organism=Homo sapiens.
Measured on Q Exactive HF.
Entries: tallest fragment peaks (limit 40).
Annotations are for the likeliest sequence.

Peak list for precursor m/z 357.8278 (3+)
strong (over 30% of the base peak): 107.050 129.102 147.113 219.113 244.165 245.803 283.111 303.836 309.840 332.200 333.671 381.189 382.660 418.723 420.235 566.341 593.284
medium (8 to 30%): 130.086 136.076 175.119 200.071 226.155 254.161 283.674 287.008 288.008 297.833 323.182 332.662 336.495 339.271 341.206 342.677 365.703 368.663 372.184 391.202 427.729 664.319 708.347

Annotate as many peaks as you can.
y1 +K 147.113; y2 +P 244.165; y5 +PRS[+79.9663] 664.319; y5++ 332.662; y6++ +P 381.189; y1-H2O 129.102; y1-NH3 130.086; y2-H2O 226.155; y5-H3PO4 566.341; y5-H3PO4++ 283.674; y6-H3PO4++ 332.200; y6-H2O++ 372.184; a2 283.111; prec-CH4SO+++ 336.495; Y immonium 136.076

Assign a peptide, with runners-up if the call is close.
M[+15.9949]YPPRS[+79.9663]PK
Estimated probability: 99%

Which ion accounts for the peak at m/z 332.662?
Ion y5++ is the peak at m/z 332.662: the last 5 residues (PRSPK), charge 2+.